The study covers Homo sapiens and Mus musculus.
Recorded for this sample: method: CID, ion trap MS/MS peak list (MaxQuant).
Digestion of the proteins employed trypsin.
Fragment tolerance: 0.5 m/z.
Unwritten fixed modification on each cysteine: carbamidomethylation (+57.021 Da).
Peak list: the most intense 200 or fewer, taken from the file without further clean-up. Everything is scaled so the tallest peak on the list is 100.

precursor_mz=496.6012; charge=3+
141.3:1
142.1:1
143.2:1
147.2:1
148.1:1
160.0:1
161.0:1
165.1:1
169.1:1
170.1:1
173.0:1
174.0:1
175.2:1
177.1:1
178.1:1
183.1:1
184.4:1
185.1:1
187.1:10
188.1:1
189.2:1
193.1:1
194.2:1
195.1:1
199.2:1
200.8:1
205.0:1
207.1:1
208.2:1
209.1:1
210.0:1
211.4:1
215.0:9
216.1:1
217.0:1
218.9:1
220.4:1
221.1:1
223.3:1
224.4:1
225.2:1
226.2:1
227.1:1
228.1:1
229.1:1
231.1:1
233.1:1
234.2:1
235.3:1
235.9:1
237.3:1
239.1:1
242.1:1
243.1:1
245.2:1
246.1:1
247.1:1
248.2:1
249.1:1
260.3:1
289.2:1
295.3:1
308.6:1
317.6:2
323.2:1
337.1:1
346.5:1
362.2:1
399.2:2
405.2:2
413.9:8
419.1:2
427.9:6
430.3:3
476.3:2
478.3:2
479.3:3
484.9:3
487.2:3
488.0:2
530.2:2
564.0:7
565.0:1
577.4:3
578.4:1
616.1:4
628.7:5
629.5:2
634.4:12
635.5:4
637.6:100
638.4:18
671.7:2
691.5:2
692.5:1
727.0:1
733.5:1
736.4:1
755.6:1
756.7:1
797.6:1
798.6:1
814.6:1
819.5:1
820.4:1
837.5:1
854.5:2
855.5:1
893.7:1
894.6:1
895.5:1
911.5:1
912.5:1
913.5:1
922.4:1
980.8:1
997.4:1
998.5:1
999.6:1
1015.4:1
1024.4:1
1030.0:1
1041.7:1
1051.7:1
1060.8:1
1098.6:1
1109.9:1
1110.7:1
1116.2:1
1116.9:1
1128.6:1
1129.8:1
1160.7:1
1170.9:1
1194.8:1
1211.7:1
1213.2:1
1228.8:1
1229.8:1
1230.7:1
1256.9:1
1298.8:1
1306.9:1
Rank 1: DVFTK(carb)GYGFGLIK
Confidence: leaning, 75%
Other contenders: (carb)-DVFTKGYGFGLIK (doubtful, 10%)
Too few site-determining ions to place the modification firmly.
Observed mass: 1486.782 Da
Interpreted peaks (first sequence): 187.1 (a2 or y3^2), 215.0 (b2), 430.3 (y4), 564.0 (y10^2), 577.4 (y5), 578.4 (y5 isotope), 634.4 (y6 or b5), 637.6 (y11^2), 671.7 (b12^2)